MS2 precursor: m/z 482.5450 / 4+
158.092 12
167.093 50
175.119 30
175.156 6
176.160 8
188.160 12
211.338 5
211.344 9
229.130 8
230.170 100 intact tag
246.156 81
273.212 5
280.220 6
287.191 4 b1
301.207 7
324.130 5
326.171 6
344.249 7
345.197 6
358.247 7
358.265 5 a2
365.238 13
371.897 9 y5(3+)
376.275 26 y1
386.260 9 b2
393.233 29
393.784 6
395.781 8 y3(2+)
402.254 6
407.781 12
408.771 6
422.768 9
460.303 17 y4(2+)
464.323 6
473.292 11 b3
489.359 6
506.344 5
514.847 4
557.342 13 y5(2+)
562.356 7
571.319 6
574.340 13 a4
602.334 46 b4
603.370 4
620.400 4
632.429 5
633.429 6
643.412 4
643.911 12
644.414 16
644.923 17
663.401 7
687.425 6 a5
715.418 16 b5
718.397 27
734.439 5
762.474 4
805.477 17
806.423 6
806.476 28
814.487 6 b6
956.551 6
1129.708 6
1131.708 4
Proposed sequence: [TMT6plex]-GVSEIVH[Carbamidomethyl]EGK[TMT6plex]K[TMT6plex]
Est. probability: 0.90
Calculated mass: 1926.1507 Da
Mass error: +0.1 ppm
Bond coverage: 9 of 10
Source protein: Fatty acid-binding protein, liver (Fabp1, P12710)
Protein positions: 37-47
Organism: Mus musculus
Neutral mass: 1926.151 Da
Stretches of unproven order: G9-K10

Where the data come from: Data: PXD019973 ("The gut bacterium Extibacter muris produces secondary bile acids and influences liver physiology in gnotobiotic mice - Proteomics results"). Sample from Mus musculus. The sample: material: liver. Cleaved with trypsin. These spectra were measured on Q Exactive HF.